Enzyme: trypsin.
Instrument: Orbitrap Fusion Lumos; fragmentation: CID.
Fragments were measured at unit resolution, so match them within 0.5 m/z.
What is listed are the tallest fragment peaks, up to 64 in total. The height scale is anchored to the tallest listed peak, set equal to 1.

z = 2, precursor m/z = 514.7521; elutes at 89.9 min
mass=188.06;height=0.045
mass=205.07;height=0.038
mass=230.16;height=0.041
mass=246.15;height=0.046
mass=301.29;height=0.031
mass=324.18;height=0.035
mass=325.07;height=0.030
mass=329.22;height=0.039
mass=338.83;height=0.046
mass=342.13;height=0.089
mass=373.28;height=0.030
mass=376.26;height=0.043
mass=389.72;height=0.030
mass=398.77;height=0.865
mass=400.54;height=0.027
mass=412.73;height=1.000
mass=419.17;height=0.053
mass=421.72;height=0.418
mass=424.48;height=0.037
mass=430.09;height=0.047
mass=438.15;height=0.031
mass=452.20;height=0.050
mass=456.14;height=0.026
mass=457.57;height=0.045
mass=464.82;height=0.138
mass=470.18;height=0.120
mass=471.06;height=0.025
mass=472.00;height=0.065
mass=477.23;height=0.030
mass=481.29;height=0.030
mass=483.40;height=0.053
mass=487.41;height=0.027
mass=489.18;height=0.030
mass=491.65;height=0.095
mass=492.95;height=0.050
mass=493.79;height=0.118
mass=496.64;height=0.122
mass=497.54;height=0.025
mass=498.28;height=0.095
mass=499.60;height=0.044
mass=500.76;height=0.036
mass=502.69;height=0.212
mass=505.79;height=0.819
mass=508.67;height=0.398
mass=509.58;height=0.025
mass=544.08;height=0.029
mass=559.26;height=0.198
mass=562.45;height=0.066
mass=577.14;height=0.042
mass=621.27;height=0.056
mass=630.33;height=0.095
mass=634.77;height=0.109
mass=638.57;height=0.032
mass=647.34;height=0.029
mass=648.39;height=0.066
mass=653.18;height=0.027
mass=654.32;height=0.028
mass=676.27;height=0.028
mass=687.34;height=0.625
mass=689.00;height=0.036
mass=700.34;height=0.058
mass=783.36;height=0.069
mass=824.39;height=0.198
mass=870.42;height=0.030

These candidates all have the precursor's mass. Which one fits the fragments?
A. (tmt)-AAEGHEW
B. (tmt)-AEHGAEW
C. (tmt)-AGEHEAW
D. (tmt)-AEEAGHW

Final answer: D, (tmt)-AEEAGHW. Number of matched b and y ions: 6 for A, 5 for B, 5 for C and 11 for D.

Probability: 0.99
Marked peaks:
205.07 y1+
301.29 b1+
324.18 y2-H2O+
342.13 y2+
412.73 b6++
452.20 y4-H2O+
470.18 y4+
471.06 y4+ 13C
505.79 prec-H2O++
559.26 b3+
630.33 b4+
687.34 b5+
824.39 b6+